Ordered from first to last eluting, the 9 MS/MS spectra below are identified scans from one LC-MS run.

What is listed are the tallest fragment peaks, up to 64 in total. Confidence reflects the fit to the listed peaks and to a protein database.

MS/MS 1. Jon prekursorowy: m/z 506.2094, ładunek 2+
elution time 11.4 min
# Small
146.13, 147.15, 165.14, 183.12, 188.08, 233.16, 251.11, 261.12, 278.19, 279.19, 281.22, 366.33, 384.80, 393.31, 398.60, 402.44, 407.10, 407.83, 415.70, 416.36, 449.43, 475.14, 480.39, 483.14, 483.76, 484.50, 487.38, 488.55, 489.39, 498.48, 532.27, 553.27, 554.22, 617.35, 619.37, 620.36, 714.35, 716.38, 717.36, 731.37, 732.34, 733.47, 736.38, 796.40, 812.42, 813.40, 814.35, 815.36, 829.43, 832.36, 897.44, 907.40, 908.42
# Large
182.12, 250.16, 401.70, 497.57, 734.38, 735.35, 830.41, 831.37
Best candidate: NYN[Deamidated]SHNVY
Probability correct: 99%
Modifications: deamidation on N3 | Backbone bonds with an ion: 5 of 7 | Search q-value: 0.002 | Source protein: Green fluorescent protein (GFP, P42212)
Assignments:
* 182.12 = y1
* 281.22 = y2
* 619.37 = y5
* 734.38 = y6
* 449.43 = y7(2+)
* 278.19 = b2
* 393.31 = b3
* 731.37 = b6
* 830.41 = b7
* 415.70 = b7(2+)
* 165.14 = y1-17
* 716.38 = y6-18
* 717.36 = y6-17
* 261.12 = b2-17
* 812.42 = b7-18
* 813.40 = b7-17
* 250.16 = a2
* 497.57 = precursor-18(2+)
* 620.36 = y5 13C
* 732.34 = b6 13C
* 735.35 = y6 13C
* 814.35 = b7-17 13C
* 831.37 = b7 13C

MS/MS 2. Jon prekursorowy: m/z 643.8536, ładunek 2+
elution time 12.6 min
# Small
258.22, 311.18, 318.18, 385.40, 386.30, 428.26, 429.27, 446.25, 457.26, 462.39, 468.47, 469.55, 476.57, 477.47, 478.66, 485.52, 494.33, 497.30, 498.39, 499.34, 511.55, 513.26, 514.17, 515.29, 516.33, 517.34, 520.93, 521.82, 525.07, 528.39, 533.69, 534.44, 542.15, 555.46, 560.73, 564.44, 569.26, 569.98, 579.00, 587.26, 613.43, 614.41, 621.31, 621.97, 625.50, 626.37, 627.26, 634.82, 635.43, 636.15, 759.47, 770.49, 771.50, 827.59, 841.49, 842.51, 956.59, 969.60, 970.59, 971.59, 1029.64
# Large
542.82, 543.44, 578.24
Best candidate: TRKAALEAQN[Deamidated]AL
Probability correct: 95%
Modifications: deamidation on N10 | Backbone bonds with an ion: 9 of 11 | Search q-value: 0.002
Assignments:
* 318.18 = y3
* 446.25 = y4
* 517.34 = y5
* 759.47 = y7
* 1029.64 = y10
* 258.22 = b2
* 386.30 = b3
* 457.26 = b4
* 528.39 = b5
* 770.49 = b7
* 841.49 = b8
* 969.60 = b9
* 485.52 = b9(2+)
* 542.82 = b10(2+)
* 578.24 = b11(2+)
* 428.26 = y4-18
* 613.43 = a6
* 634.82 = precursor-18(2+)
* 771.50 = b7 13C
* 842.51 = b8 13C
* 970.59 = b9 13C

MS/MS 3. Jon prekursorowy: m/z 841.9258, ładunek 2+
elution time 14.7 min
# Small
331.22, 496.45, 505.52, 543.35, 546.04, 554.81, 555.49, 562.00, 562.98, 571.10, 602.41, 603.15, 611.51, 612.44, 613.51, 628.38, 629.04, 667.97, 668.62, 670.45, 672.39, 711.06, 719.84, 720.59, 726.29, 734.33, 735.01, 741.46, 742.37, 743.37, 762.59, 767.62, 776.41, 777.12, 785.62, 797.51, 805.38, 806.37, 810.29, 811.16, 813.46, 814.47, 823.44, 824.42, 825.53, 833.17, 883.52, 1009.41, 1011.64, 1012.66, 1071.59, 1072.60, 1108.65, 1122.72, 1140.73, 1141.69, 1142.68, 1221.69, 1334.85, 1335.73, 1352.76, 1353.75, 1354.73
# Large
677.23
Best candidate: SKDPN[Deamidated]EKRDHMVLL
Probability correct: 99%
Modifications: deamidation on N5 | Backbone bonds with an ion: 7 of 13 | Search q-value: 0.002 | Source protein: Green fluorescent protein (GFP, P42212)
Assignments:
* 612.44 = y5
* 1011.64 = y8
* 1140.73 = y9
* 571.10 = y9(2+)
* 628.38 = y10(2+)
* 1352.76 = y11
* 677.23 = y11(2+)
* 331.22 = b3
* 543.35 = b5
* 1071.59 = b9
* 719.84 = b12(2+)
* 776.41 = b13(2+)
* 667.97 = y11-18(2+)
* 833.17 = precursor-18(2+)
* 613.51 = y5 13C
* 1012.66 = y8 13C
* 1072.60 = b9 13C
* 1141.69 = y9 13C
* 1353.75 = y11 13C

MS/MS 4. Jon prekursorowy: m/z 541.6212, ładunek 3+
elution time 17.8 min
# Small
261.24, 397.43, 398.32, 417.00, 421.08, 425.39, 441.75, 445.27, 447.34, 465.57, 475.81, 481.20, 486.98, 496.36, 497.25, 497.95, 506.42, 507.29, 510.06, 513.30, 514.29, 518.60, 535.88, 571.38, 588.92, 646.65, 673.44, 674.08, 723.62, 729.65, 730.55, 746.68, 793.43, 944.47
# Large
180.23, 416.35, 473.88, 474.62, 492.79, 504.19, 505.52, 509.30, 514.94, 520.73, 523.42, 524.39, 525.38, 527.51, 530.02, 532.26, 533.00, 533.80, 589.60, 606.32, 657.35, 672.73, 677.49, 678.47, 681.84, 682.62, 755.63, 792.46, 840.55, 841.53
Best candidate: IM[Oxidation]ADKQKN[Deamidated]GIKVNF
Probability correct: 98%
Modifications: oxidation on M2 and deamidation on N8 | Backbone bonds with an ion: 8 of 13 | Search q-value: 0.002 | Source protein: Green fluorescent protein (GFP, P42212)
Assignments:
* 507.29 = y4
* 677.49 = y6
* 792.46 = y7
* 588.92 = y10(2+)
* 646.65 = y11(2+)
* 681.84 = y12(2+)
* 755.63 = y13(2+)
* 504.19 = y13(3+)
* 261.24 = b2
* 447.34 = b4
* 416.35 = b7(2+)
* 473.88 = b8(2+)
* 729.65 = b13(2+)
* 535.88 = precursor-18(3+)
* 678.47 = y6 13C
* 793.43 = y7 13C

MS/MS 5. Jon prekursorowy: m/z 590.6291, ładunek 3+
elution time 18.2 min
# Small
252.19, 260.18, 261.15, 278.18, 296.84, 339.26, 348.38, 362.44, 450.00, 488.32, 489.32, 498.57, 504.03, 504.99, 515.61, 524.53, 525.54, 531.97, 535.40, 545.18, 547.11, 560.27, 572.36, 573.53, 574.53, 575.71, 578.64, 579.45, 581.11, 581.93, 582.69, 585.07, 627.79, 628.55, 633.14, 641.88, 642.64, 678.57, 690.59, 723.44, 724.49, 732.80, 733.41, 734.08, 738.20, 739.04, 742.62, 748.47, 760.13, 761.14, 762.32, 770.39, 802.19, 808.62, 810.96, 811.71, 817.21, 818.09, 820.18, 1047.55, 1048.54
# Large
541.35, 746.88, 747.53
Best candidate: HNMKVLPGMHHPIQM
Probability correct: 99%
Modifications: none | Backbone bonds with an ion: 9 of 14 | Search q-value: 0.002 | Source protein: CUGBP Elav-like family member 1 (CELF1, Q92879) | Peptide ends: one end was not made by the enzyme
Assignments:
* 278.18 = y2
* 488.32 = y4
* 1047.55 = y9
* 524.53 = y9(2+)
* 581.11 = y10(2+)
* 760.13 = y13(2+)
* 817.21 = y14(2+)
* 252.19 = b2
* 723.44 = b6
* 362.44 = b6(2+)
* 573.53 = b10(2+)
* 641.88 = b11(2+)
* 690.59 = b12(2+)
* 746.88 = b13(2+)
* 498.57 = b13(3+)
* 810.96 = b14(2+)
* 541.35 = b14(3+)
* 260.18 = y2-18
* 724.49 = b6 13C
* 1048.54 = y9 13C

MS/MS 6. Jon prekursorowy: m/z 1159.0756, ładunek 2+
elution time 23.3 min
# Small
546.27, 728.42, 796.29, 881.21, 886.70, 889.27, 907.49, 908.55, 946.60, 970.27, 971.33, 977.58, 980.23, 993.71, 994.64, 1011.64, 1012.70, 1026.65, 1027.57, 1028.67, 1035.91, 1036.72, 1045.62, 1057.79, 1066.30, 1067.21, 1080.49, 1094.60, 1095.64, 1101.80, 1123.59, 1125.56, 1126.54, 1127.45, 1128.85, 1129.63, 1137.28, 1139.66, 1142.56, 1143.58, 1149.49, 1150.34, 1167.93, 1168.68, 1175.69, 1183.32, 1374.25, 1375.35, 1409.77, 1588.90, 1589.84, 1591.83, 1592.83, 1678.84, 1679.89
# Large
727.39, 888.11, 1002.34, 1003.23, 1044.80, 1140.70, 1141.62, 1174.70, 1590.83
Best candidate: NAQPQVTM[Oxidation]QQPAVHVQGQEPL at M+1
Probability correct: 90%
Modifications: oxidation on M8 | Backbone bonds with an ion: 8 of 20 | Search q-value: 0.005 | Source protein: Polyadenylate-binding protein 1 (PABPC1, P11940)
Assignments:
* 907.49 = y8
* 1174.70 = y11
* 1678.84 = y15
* 1002.34 = y18(2+)
* 1066.30 = y19(2+)
* 1101.80 = y20(2+)
* 1409.77 = b13
* 980.23 = b18(2+)
* 1044.80 = b19(2+)
* 1125.56 = b10-17
* 1149.49 = precursor-18(2+)
* 908.55 = y8 13C
* 1175.69 = y11 13C
* 1679.89 = y15 13C

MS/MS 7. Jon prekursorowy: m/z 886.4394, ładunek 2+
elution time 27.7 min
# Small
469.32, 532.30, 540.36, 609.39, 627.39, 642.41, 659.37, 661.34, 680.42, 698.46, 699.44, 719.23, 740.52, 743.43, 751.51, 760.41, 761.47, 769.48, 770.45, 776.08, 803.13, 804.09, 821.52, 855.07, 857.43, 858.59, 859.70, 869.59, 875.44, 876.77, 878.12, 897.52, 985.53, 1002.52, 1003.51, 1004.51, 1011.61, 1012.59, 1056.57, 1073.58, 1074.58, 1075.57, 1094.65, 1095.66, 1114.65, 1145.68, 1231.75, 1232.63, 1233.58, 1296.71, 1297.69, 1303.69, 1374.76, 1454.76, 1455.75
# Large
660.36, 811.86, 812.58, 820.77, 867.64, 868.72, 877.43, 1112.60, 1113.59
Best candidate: AALAAAASAAQNTPSGTN[Deamidated]AL
Probability correct: 90%
Modifications: deamidation on N18 | Backbone bonds with an ion: 11 of 19 | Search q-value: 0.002 | Source protein: CUGBP Elav-like family member 1 (CELF1, Q92879)
Assignments:
* 660.36 = y7
* 761.47 = y8
* 875.44 = y9
* 1003.51 = y10
* 1074.58 = y11
* 1145.68 = y12
* 1232.63 = y13
* 1303.69 = y14
* 1374.76 = y15
* 469.32 = b6
* 540.36 = b7
* 627.39 = b8
* 698.46 = b9
* 769.48 = b10
* 897.52 = b11
* 1011.61 = b12
* 1112.60 = b13
* 1296.71 = b15
* 1454.76 = b17
* 642.41 = y7-18
* 743.43 = y8-18
* 857.43 = y9-18
* 985.53 = y10-18
* 1056.57 = y11-18
* 609.39 = b8-18
* 680.42 = b9-18
* 751.51 = b10-18
* 1094.65 = b13-18
* 877.43 = precursor-18(2+)
* 661.34 = y7 13C
* 699.44 = b9 13C
* 770.45 = b10 13C
* 1004.51 = y10 13C
* 1012.59 = b12 13C
* 1075.57 = y11 13C
* 1113.59 = b13 13C
* 1233.58 = y13 13C
* 1297.69 = b15 13C
* 1455.75 = b17 13C

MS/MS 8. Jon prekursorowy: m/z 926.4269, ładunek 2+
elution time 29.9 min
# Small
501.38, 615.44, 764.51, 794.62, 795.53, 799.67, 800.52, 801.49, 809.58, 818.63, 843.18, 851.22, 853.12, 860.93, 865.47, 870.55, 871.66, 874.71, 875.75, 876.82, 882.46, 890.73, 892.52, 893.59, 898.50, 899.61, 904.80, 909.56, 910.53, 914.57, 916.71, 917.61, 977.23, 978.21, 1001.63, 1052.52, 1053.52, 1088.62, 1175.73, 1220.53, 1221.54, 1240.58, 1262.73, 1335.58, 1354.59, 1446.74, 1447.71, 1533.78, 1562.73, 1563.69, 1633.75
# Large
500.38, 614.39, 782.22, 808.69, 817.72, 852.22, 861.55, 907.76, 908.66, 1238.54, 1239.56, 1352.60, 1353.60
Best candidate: SSGSSPSSSSSNSVNPIASL
Probability correct: 99%
Modifications: none | Backbone bonds with an ion: 12 of 19 | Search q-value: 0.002 | Source protein: CUGBP Elav-like family member 1 (CELF1, Q92879) | Peptide ends: one end was not made by the enzyme
Assignments:
* 500.38 = y5
* 614.39 = y6
* 800.52 = y8
* 914.57 = y9
* 1001.63 = y10
* 1088.62 = y11
* 1175.73 = y12
* 1262.73 = y13
* 1446.74 = y15
* 1533.78 = y16
* 1052.52 = b12
* 1238.54 = b14
* 1352.60 = b15
* 1562.73 = b17
* 1633.75 = b18
* 1220.53 = b14-18
* 1335.58 = b15-17
* 917.61 = precursor-18(2+)
* 501.38 = y5 13C
* 615.44 = y6 13C
* 801.49 = y8 13C
* 1053.52 = b12 13C
* 1239.56 = b14 13C
* 1353.60 = b15 13C
* 1447.71 = y15 13C
* 1563.69 = b17 13C

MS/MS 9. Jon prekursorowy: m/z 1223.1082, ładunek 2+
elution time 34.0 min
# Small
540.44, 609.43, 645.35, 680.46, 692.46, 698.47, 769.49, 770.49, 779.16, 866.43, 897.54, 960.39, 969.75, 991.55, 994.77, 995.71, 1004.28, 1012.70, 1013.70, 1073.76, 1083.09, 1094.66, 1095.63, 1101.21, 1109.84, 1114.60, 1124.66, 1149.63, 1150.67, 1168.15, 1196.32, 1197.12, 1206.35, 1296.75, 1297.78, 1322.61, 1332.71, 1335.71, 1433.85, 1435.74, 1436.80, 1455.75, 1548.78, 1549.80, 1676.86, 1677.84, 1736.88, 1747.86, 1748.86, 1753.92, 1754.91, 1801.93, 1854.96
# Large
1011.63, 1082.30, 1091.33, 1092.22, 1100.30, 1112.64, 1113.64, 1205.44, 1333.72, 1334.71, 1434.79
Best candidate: AALAAAASAAQNTPSGTN[Deamidated]ALTTSSSPL
Probability correct: 85%
Modifications: deamidation on N18 | Backbone bonds with an ion: 10 of 26 | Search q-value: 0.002 | Source protein: CUGBP Elav-like family member 1 (CELF1, Q92879)
Assignments:
* 692.46 = y7
* 991.55 = y10
* 1149.63 = y12
* 1333.72 = y14
* 1434.79 = y15
* 1548.78 = y16
* 1676.86 = y17
* 1747.86 = y18
* 540.44 = b7
* 698.47 = b9
* 769.49 = b10
* 897.54 = b11
* 1011.63 = b12
* 1112.64 = b13
* 1296.75 = b15
* 1753.92 = b20
* 1854.96 = b21
* 1801.93 = y19-17
* 609.43 = b8-18
* 680.46 = b9-18
* 1094.66 = b13-18
* 1736.88 = b20-17
* 770.49 = b10 13C
* 1012.70 = b12 13C
* 1113.64 = b13 13C
* 1297.78 = b15 13C
* 1334.71 = y14 13C
* 1435.74 = y15 13C
* 1549.80 = y16 13C
* 1677.84 = y17 13C
* 1748.86 = y18 13C
* 1754.91 = b20 13C

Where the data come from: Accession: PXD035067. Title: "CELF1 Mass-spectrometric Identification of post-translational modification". The sample was taken from Homo sapiens. The sample: strain: MCF-10A; material: cells, GFP-CELF1 immunoprecipitate gel band; genotype: overexpression of GFP-tagged wild-type CELF1; extract: chymotrypsin digest. The digestion used chymotrypsin. Instrument used: Orbitrap Fusion Lumos. Fragmentation used: CID. Fragments were measured at unit resolution, so match them within 0.5 m/z.